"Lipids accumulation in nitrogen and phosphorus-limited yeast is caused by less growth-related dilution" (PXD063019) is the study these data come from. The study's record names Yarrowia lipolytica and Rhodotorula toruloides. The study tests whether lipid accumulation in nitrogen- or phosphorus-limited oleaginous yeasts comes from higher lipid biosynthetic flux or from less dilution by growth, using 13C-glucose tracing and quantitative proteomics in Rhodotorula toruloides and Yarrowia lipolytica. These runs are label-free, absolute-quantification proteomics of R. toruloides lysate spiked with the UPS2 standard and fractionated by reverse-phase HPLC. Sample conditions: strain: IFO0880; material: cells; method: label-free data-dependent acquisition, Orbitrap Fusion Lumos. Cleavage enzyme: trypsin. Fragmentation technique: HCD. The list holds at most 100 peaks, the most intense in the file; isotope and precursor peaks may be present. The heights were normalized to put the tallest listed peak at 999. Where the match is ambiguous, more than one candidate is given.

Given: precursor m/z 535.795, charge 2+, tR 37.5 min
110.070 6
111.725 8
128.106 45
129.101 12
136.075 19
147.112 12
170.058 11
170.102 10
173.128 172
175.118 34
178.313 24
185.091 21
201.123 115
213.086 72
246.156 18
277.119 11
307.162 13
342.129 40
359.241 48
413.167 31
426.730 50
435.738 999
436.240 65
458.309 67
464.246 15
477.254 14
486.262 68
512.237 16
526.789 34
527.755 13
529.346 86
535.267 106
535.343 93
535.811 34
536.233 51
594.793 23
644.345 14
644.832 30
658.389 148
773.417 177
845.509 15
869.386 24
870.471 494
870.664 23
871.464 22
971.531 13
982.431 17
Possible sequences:
1) VTPDEAVIAR | 99%
Neutral mass: 1069.575 Da
Peak identities:
175.12	y1+
246.16	y2+
359.24	y3+
458.31	y4+
529.35	y5+
658.39	y6+
773.42	y7+
870.47	y8+
435.74	y8++
486.26	y9++
201.12	b2+
426.73	y8-H2O++
477.25	y9-H2O++
173.13	a2+
526.79	precursor-H2O++
185.09	PD-CO internal
213.09	PD internal
342.13	PDE internal
413.17	PDEA internal
512.24	PDEAV internal
436.24	y8++ M+1